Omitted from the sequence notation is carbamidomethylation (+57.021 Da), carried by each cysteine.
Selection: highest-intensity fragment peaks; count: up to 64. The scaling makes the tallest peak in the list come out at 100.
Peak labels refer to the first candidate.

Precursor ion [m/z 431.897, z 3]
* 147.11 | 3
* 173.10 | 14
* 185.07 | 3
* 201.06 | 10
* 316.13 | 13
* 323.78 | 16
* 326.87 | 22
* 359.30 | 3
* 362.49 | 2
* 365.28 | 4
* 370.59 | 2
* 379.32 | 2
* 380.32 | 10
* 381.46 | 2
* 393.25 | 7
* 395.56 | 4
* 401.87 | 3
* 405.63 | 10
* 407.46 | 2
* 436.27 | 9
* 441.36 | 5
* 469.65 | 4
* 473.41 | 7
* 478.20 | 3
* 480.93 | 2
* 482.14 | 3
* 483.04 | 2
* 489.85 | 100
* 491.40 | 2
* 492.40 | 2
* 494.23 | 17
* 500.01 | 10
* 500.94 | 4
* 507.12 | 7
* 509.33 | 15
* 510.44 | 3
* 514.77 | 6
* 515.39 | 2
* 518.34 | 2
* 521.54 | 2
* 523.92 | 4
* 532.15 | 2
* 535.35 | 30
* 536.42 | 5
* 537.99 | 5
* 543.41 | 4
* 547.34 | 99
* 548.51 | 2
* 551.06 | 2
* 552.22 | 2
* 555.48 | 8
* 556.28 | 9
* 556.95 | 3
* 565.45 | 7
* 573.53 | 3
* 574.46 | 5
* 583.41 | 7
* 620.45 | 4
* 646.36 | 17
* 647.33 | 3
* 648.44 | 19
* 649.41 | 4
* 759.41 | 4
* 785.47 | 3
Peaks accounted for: b5 535.35, b6 648.44, y5 646.36, y5 2+ 323.78, y4 509.33, y6 2+ 380.32, b4 436.27, y10 2+ 555.48, b8 2+ 473.41, b7 2+ 393.25, b5 iso1 536.42, b10 2+ 574.46, b9 2+ 523.92, b6 iso1 649.41, y6 759.41, b1 185.07, y4 iso1 510.44, y5 iso1 647.33, b7 785.47, y1 147.11, b3 379.32
Proposed sequence: (fo)-RPPGVLHCTTK, probability 0.85; or anything else, probability 0.15
Formula: C55H92N18O16S; Calculated mass: 1292.6659 Da; Bond coverage: 9 of 10; Measured neutral mass: 1292.669 Da

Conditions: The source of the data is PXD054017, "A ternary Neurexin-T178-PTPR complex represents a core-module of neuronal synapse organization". Organisms in this study: Mus musculus and Rattus norvegicus. Experimental condition: material: brain membrane fraction; treatment: affinity purification with anti-GBRG2; method: Orbitrap Elite, CID top10. The peptides result from digestion with trypsin. Fragments were measured at unit resolution, so match them within 0.5 m/z.